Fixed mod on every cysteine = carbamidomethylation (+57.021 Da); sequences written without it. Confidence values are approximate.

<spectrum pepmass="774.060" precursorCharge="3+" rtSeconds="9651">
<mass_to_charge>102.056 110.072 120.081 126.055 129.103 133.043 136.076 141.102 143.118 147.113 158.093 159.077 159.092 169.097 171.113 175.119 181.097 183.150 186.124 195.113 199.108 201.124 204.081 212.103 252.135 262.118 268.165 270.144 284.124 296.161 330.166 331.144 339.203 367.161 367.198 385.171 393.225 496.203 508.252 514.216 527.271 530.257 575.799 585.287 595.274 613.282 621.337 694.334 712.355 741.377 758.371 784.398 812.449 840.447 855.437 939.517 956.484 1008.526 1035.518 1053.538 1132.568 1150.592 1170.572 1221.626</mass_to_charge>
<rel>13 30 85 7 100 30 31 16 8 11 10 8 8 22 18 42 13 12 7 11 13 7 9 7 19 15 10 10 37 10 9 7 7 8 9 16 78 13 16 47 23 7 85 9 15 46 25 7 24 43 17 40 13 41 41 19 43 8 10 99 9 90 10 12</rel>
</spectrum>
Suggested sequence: KVPADTEVVCAPPTAYIDFAR - high, 99%
Chemical formula: C104H162N26O32S | Monoisotopic mass: 2319.1569 Da | Protein: Triosephosphate isomerase (TPI1, P60174) | Residues: 33-53 | Taxon: Homo sapiens | Order taken from the database: K1-E7, F19-A20
Peak identities: 175.119 = y1 +R, 393.225 = y3 +FA, 508.252 = y4 +D, 621.337 = y5 +I, 784.398 = y6 +Y, 855.437 = y7 +A, 956.484 = y8 +T, 1053.538 = y9 +P, 527.271 = y9²⁺, 1150.592 = y10 +P, 575.799 = y10²⁺, 1221.626 = y11 +A, 741.377 = b7, 840.447 = b8 +V, 939.517 = b9 +V, 158.093 = y1-NH3, 1035.518 = y9-H2O, 812.449 = a8, 141.102 = int. PA-CO, 169.097 = int. PA, 171.113 = int. PT-CO, 181.097 = int. PT-H2O, 195.113 = int. PP, 199.108 = int. PT, 252.135 = int. PTA-H2O, 268.165 = int. VPA, 270.144 = int. PTA, 284.124 = int. PAD, 296.161 = int. PPT, 330.166 = int. TEV, 331.144 = int. VCA, 367.198 = int. APPT, 385.171 = int. PADT, 514.216 = int. PADTE, 613.282 = int. PADTEV, 102.056 = Imm-E, 120.081 = Imm-F, 133.043 = Imm-C(cam), 136.076 = Imm-Y

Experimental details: Sampled organism(s): Homo sapiens. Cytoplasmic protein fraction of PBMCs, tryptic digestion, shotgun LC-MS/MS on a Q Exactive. Peptides were fragmented with HCD.